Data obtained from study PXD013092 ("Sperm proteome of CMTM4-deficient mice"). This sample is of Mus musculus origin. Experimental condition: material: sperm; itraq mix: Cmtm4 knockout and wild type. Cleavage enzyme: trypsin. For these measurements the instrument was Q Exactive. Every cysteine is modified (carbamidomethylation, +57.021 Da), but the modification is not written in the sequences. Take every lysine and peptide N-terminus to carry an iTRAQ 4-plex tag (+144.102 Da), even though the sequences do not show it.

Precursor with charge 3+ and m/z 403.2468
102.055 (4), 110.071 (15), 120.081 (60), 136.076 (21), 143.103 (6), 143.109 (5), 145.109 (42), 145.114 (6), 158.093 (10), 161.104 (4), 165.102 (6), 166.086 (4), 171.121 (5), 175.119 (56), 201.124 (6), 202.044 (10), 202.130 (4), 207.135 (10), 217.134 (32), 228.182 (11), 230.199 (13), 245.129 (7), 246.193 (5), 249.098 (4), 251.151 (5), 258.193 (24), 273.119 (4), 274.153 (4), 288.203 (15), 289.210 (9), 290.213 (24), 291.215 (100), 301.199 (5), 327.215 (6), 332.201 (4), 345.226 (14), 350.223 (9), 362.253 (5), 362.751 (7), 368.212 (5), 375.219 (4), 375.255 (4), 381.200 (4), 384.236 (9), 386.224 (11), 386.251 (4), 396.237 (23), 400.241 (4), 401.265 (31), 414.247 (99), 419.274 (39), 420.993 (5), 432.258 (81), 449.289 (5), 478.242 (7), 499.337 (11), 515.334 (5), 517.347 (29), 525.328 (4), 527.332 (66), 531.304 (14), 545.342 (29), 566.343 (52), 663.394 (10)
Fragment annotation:
y1	291.215
y2	419.274
y3	566.343
y4	663.394
y4^2	332.201
b1	258.193
b2	345.226
b3	432.258
b4	545.342
y2-H2O	401.265
b2-H2O	327.215
b3-H2O	414.247
b4-H2O	527.332
a1	230.199
a4	517.347
SL internal	201.124
PF-CO internal	217.134
PF internal	245.129
immonium F	120.081
whole tag	145.109
Sequence: LSSLPFQK (confidence 0.99)
Elemental formula: C51[13C]6H94N12[15N]2O14; Theoretical neutral mass: 1206.7216 Da; Order not shown by the fragments: none